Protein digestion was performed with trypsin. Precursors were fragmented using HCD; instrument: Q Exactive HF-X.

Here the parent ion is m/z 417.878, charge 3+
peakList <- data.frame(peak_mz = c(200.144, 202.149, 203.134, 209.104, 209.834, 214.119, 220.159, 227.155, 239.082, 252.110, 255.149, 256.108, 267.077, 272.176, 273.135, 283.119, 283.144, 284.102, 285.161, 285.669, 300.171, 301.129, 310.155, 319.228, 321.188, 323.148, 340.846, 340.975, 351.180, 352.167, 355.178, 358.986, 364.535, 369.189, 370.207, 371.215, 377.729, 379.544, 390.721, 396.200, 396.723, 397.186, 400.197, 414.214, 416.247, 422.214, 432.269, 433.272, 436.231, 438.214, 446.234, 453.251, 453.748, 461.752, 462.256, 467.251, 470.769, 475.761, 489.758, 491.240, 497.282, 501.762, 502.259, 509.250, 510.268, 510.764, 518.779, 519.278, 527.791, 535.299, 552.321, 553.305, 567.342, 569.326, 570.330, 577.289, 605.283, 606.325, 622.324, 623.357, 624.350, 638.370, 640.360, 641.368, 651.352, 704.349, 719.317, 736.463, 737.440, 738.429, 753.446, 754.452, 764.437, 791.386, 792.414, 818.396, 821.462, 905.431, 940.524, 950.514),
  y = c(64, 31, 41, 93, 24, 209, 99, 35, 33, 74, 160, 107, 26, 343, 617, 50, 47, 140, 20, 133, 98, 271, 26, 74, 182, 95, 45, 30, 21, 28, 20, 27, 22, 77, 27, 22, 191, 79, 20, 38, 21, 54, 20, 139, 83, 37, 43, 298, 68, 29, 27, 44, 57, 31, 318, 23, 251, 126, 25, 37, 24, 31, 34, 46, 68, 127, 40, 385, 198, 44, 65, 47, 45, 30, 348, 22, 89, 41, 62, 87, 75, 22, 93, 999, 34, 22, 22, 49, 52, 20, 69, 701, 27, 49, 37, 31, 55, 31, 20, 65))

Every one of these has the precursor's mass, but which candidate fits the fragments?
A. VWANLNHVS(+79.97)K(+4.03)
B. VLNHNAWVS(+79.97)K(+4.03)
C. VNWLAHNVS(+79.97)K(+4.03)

Answer: C (VNWLAHNVS(+79.97)K(+4.03)).

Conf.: 0.99
Interpreted peaks: 209.104 [y3^2]; 214.119 [b2]; 220.159 [y2-H3PO4]; 285.669 [y5-H3PO4^2]; 319.228 [y3-H3PO4]; 321.188 [y6-H3PO4^2]; 323.148 [internal AHN]; 351.180 [internal HNV]; 377.729 [y7-H3PO4^2]; 400.197 [b3]; 414.214 [internal NWL]; 422.214 [internal AHNV]; 433.272 [y4-H3PO4]; 436.231 [internal LAHN]; 470.769 [y8-H3PO4^2]; 502.259 [b9-H3PO4^2]; 527.791 [y9-H3PO4^2]; 570.330 [y5-H3PO4]; 641.368 [y6-H3PO4]; 704.349 [b6-NH3]; 754.452 [y7-H3PO4]; 818.396 [b7-NH3]; 940.524 [y8-H3PO4]